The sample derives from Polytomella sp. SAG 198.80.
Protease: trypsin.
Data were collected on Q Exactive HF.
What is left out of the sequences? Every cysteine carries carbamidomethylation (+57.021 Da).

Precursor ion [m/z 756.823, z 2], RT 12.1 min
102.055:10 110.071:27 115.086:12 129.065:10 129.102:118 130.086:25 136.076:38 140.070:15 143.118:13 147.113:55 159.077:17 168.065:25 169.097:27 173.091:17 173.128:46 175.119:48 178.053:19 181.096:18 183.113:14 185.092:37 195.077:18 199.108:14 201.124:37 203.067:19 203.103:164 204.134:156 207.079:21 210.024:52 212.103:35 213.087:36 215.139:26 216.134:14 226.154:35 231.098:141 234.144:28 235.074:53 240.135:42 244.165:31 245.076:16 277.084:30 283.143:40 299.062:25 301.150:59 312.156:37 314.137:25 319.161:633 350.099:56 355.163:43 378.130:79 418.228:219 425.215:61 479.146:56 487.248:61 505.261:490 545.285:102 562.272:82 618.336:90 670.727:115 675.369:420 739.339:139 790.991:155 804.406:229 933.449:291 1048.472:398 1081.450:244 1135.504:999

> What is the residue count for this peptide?
14 residues.

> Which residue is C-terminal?
It is lysine (K).

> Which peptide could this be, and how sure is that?
TEM(+15.99)SDEEGLSVN(+0.98)GK [almost certain, 99%]

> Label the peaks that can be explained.
102.055 (imm. E), 129.102 (y1-H2O+), 130.086 (y1-NH3+), 147.113 (y1+), 173.128 (internal-LS-CO), 183.113 (internal-LS-H2O), 201.124 (internal-LS), 203.067 (internal-SD), 203.103 (a2+), 204.134 (y2+), 207.079 (internal-M(+15.99)S-CO), 213.087 (b2-H2O+), 231.098 (b2+), 235.074 (internal-M(+15.99)S), 245.076 (internal-DE), 277.084 (internal-EM(+15.99)), 301.150 (y3-H2O+), 314.137 (b3-CH4SO+), 319.161 (y3+), 350.099 (internal-M(+15.99)SD), 378.130 (b3+), 418.228 (y4+), 479.146 (internal-EM(+15.99)SD), 487.248 (y5-H2O+), 505.261 (y5+), 618.336 (y6+), 675.369 (y7+), 804.406 (y8+), 933.449 (y9+), 1048.472 (y10+), 1135.504 (y11+)

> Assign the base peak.
mz=1135.504; ion=y11+; description=the last 11 residues (SDEEGLSVNGK), charge 1+

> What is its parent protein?
Oxysterol-binding protein (PPAR00522_LOCUS22186, A0A7S0VRR3, Polytomella parva), residues 428 to 441.

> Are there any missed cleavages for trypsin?
Count: 0.